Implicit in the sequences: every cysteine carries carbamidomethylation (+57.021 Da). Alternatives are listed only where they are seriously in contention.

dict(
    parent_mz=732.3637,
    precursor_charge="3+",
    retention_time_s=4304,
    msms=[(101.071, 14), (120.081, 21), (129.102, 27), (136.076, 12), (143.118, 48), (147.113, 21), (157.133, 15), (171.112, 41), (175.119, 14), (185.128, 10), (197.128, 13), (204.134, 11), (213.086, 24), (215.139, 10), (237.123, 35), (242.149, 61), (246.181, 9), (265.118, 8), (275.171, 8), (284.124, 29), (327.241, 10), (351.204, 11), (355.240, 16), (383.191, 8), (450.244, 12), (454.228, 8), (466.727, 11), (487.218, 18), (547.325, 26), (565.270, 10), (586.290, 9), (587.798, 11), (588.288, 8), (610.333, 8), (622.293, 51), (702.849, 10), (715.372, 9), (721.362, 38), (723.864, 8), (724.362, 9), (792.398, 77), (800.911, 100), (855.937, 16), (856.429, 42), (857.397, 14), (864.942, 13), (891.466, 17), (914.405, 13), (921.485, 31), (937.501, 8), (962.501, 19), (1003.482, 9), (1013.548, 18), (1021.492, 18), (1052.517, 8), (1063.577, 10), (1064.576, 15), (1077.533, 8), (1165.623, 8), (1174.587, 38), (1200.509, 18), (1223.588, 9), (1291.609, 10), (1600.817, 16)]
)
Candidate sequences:
1. NDKVSFTASAPDAVAVGDQFR (confidence 0.99)
Modifications: none | Elemental formula: C95H147N27O33 | Calculated mass: 2194.0655 Da | Precursor error: +1.7 ppm | Share of listed intensity explained: 38% | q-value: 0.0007 | Cleavage: one end was not made by the enzyme | Order not fixed by the main ion series: N1-T7, A8-A10, V14-A15, Q19-F20
Ion assignments:
  175.119 y1
  450.244 y3
  565.270 y4
  622.293 y5
  721.362 y6
  891.466 y8
  962.501 y9
  1077.533 y10
  1174.587 y11
  587.798 y11^2
  792.398 b7
  1021.492 b10
  466.727 b9-H2O^2
  1003.482 b10-H2O
  242.149 int AVA
  284.124 int APD
  383.191 int PDAV
  454.228 int PDAVA
  101.071 Imm-Q
  120.081 Imm-F

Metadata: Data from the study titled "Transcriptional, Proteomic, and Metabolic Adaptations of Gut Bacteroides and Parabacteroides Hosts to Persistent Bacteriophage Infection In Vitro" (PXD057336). Pellets and lyophilized supernatants were lysed in SDS/TEAB, reduced with DTT, alkylated with IAA and trypsin-digested on S-Trap columns. 1D nanoLC-MS/MS ran on a 75 cm C18 column with a 140 min gradient on an Orbitrap Exploris 480, top-15 DDA. Proteolysis: trypsin. The spectra come from Orbitrap Exploris 480, and fragmentation was by HCD.